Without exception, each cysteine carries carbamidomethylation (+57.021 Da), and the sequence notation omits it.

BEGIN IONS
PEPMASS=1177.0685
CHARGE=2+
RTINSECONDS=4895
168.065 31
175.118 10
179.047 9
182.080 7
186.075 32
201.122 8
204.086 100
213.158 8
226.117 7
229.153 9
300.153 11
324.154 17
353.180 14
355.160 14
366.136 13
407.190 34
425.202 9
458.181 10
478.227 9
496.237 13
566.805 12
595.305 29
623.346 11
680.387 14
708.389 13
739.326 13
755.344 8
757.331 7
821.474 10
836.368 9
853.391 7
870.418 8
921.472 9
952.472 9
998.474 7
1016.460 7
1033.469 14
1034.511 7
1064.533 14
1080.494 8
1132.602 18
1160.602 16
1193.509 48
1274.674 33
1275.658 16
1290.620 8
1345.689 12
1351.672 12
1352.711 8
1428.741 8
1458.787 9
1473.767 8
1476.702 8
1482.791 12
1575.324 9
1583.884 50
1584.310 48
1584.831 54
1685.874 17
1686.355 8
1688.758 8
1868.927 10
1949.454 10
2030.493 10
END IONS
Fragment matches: 182.08 (y1 +Y), 1160.60 (y11), 300.15 (b3 +EGI), 757.33 (b7), 870.42 (b8 +I), 1033.47 (b9 +Y), 1193.51 (b10 +C), 1688.76 (b15), 739.33 (b7-H2O), 853.39 (b8-NH3), 1016.46 (b9-NH3)
ID: EGILNDDIYCPPETAVLLASY, good, 90%
Formula: C105H161N23O36S
Calculated mass: 2352.1195 Da
Mass error: +1.2 ppm
Bonds covered: 7 of 20
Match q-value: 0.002
Source protein: Moesin (MSN, P26038)
Specificity: one end was not made by the enzyme
Order not shown by the fragments: E1-I3, L4-D7, P11-A15, V16-S20

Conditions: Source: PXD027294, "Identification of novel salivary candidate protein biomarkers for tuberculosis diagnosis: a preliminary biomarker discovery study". This one is from Homo sapiens. Recorded for this sample: material: saliva. The enzyme used for digestion was trypsin. Acquired on Q Exactive with HCD.